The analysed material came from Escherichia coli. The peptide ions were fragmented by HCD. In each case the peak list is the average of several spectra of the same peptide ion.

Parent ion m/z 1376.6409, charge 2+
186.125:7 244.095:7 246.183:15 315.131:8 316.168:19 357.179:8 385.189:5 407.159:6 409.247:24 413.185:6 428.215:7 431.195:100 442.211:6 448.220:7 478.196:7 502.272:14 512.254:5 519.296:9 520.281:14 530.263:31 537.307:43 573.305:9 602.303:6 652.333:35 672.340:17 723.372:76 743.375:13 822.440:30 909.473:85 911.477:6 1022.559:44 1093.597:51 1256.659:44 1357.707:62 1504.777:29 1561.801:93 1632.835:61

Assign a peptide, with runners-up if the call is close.
GC[Carbamidomethyl]PAFDVAAAC[Carbamidomethyl]AGFTYALSVADQYVK
Estimated probability: 0.99

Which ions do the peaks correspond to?
y2 +VK: 246.183
y3 +Y: 409.247
y4 +Q: 537.307
y5 +D: 652.333
y6 +A: 723.372
y7 +V: 822.440
y8 +S: 909.473
y9 +L: 1022.559
y10 +A: 1093.597
y11 +Y: 1256.659
y12 +T: 1357.707
y13 +F: 1504.777
y14 +G: 1561.801
y15 +A: 1632.835
y4-H2O: 519.296
y4-NH3: 520.281
int(DQ): 244.095
int(ADQ): 315.131
int(PAF): 316.168
int(DVAA): 357.179
int(DQY): 407.159
int(PAFD): 431.195
int(ADQY): 478.196
int(PAFDV): 530.263